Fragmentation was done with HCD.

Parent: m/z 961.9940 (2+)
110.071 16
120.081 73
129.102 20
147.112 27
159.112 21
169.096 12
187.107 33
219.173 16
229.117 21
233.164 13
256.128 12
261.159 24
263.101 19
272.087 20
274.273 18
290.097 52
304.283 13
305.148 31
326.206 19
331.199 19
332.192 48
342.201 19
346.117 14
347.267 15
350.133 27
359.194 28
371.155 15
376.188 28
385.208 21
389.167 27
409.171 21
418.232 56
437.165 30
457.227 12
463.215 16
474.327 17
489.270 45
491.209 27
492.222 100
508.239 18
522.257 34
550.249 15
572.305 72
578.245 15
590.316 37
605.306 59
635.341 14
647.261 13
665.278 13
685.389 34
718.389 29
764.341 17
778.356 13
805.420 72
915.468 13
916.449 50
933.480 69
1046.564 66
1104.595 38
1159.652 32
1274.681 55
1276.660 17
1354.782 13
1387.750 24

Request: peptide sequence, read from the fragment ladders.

For precursor m/z 961.9940 and charge 2+: neutral mass 1921.973 Da.

Starting from water plus a proton (19.018), the y series reads from the C-terminus:
y1 147.112: +128.094 = K
y3 332.192: +185.080 = a mass that would fit A + N, or G + Q
y4 492.222: +160.030 = C(+57.02)
y5 605.306: +113.084 = L/I
y6 718.389: +113.083 = L/I
y7 805.420: +87.031 = S
y8 933.480: +128.060 = Q
y9 1046.564: +113.084 = L/I
y10 1159.652: +113.088 = L/I
y11 1274.681: +115.029 = D
y12 1387.750: +113.069 = L/I
From: last y ion; to: whole peptide (MH+); difference: 535.23 = an unassigned stretch

Starting from a proton (1.007), the b series reads from the N-terminus:
b2 187.107: +186.100 = a mass that would fit S + V
b4 389.167: +202.060 = a mass that would fit A + M, or D + S
b? 764.341: +375.174 = an unassigned stretch

Given the precursor mass, the b ion at 389.167 and the y ion at 1387.750 break bonds that are 147.07 apart: F

These singly charged ions give only part of the sequence: {186.100}{202.060}FLDLLQSLLC[+57.0215]{185.080}K. Leu and Ile weigh the same, so both are written L.

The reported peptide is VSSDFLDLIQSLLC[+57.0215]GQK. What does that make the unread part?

VS weighs 186.100, for the gap of 186.100.
SD weighs 202.059, for the gap of 202.060.
GQ weighs 185.080, for the gap of 185.080.
Peptide mass: 1921.982 Da (calculated).

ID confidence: very high, 99%
Peak labels:
  120.081 imm. F
  129.102 y1-H2O+
  147.112 y1+
  159.112 a2+
  169.096 b2-H2O+
  187.107 b2+
  229.117 int(LD)
  233.164 int(FL-CO)
  256.128 b3-H2O+
  261.159 int(FL)
  263.101 int(DF)
  272.087 int(SSD-H2O)
  290.097 int(SSD)
  332.192 y3+
  342.201 int(LDL)
  346.117 int(C[+57.0215]GQ)
  350.133 int(SDF)
  371.155 b4-H2O+
  376.188 int(DFL)
  389.167 b4+
  437.165 int(SSDF)
  463.215 int(SDFL)
  489.270 int(FLDL)
  491.209 int(DFLD)
  492.222 y4+
  605.306 y5+
  718.389 y6+
  764.341 b7+
  805.420 y7+
  915.468 y8-H2O+
  916.449 y8-NH3+
  933.480 y8+
  1046.564 y9+
  1159.652 y10+
  1274.681 y11+
  1387.750 y12+